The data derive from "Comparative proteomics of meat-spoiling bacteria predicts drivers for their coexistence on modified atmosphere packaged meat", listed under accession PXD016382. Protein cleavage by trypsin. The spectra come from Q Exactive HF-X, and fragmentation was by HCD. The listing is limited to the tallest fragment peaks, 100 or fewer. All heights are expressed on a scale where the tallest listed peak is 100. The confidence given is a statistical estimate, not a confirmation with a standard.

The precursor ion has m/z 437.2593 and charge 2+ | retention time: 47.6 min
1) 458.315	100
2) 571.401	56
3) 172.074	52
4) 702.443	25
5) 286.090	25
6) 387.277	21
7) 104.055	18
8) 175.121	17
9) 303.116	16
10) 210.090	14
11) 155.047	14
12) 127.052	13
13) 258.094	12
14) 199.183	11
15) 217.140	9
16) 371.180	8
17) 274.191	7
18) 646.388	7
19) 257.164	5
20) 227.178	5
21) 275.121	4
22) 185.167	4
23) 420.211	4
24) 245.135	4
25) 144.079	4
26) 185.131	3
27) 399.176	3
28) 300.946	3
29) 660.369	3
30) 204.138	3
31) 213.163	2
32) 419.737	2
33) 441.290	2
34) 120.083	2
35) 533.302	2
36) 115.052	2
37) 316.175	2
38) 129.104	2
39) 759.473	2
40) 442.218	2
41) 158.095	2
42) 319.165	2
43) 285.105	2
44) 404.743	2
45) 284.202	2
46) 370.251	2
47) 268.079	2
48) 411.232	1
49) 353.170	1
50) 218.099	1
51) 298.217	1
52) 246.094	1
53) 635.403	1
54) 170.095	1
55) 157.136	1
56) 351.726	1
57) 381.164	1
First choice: GNMLALVR, probability 99%
Modifications: none | Elemental formula: C37H68N12O10S | Calculated mass: 872.4902 Da | Precursor error: +15.8 ppm | Cleavages seen: 6 of 7 | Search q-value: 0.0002 | Species: Brochothrix thermosphacta | Observed mass: 872.504 Da
Ion assignments: y4 (458.32), y5 (571.40), b2 (172.07), y6 (702.44), b3-NH3 (286.09), y3 (387.28), Imm-M (104.06), y1 (175.12), b3 (303.12), b2-NH3 (155.05), internal ML-CO (217.14), y2 (274.19), y2-NH3 (257.16), a3 (275.12), internal LV-CO (185.17), internal ML (245.14), a2 (144.08), internal LA (185.13), b4-NH3 (399.18), internal LV (213.16), y4-NH3 (441.29), internal MLA (316.18), y1-NH3 (158.10), b3-H2O (285.11), internal ALV (284.20), y3-NH3 (370.25), internal NM-CO (218.10), internal LAL (298.22), internal NM (246.09), internal LA-CO (157.14), y6(2+) (351.73)